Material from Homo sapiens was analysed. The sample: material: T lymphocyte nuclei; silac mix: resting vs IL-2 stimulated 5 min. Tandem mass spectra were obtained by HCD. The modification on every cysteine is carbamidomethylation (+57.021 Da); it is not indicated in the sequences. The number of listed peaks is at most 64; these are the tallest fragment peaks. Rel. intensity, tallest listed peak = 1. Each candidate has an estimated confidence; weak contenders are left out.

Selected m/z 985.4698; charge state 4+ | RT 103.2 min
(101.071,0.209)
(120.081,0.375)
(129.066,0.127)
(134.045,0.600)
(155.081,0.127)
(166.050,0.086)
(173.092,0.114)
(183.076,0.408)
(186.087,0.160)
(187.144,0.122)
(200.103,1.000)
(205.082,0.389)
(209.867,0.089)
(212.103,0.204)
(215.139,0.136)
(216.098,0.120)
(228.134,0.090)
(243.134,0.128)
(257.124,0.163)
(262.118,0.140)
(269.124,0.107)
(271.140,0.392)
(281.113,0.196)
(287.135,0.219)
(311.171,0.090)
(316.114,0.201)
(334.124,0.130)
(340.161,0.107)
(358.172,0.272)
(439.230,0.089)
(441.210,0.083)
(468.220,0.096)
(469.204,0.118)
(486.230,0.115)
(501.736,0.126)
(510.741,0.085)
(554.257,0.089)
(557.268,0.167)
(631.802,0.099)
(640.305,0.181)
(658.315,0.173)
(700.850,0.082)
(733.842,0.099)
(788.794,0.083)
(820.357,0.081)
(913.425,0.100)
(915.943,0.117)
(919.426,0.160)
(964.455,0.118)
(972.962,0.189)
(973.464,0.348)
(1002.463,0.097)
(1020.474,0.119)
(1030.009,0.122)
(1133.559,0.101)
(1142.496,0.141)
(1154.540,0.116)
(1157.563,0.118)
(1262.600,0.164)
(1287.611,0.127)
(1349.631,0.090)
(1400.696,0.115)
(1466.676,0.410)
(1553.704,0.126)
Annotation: y1 +D 134.05, y2 +A 205.08, y3 +E 334.12, y8 913.43, y10 +ND 1142.50, y13 +PNI 1466.68, y13++ 733.84, y14 +S 1553.70, y25+++ 919.43, b2 +AQ 200.10, b3 +A 271.14, b4 +S 358.17, b5 +Q 486.23, b6 +A 557.27, b7 +T 658.32, b17++ 915.94, b18++ +N 972.96, b22++ 1157.56, y3-H2O 316.11, b2-NH3 183.08, b4-H2O 340.16, b5-H2O 468.22, b5-NH3 469.20, b7-H2O 640.31, b18-NH3++ 964.46, internal AG 129.07, internal AT-H2O 155.08, internal AT 173.09, internal GQ 186.09, internal LT-CO 187.14, internal PN 212.10, internal LT 215.14, internal SQ 216.10, internal NL 228.13, internal IE 243.13, internal AGQ 257.12, internal FN 262.12, internal QAS-H2O 269.12, internal QAS 287.14, internal PVN 311.17, internal PNIN 439.23, internal PNIND 554.26, imm. Q 101.07, imm. F 120.08, b18++ isotope 973.46
Top hit: AQASQATPVNLTNHSYFNLAGQASPNINDHEVTIEAD via the M+1 peak
ID confidence: fairly confident
Chemical formula: C168H257N49O61
Bonds covered: 17 of 36
Protein: Galactose mutarotase (GALM, Q96C23)
Order not fixed by the main ion series: A1-Q2, P8-T12, N13-F17, L19-Q22, P25-I27, N28-D29, H30-I34